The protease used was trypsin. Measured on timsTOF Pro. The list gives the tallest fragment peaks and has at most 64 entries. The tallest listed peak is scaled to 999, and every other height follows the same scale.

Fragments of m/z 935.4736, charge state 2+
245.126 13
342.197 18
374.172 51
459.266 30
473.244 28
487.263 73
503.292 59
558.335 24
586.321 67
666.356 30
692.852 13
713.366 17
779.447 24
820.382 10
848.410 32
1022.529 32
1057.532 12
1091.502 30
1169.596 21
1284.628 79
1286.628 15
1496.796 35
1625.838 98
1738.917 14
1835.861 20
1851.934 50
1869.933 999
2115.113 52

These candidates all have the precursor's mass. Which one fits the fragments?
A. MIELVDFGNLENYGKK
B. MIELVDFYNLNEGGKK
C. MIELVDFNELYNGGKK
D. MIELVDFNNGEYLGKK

C, peptide MIELVDFNELYNGGKK.

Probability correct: 0.99
Annotated peaks:
374.172 b3
459.266 a4
487.263 b4
503.292 y5
558.335 a5
586.321 b5
666.356 y6
779.447 y7
848.410 b7
1022.529 y9
1091.502 b9
1169.596 y10
1284.628 y11
1496.796 y13
1625.838 y14
1738.917 y15
1869.933 prec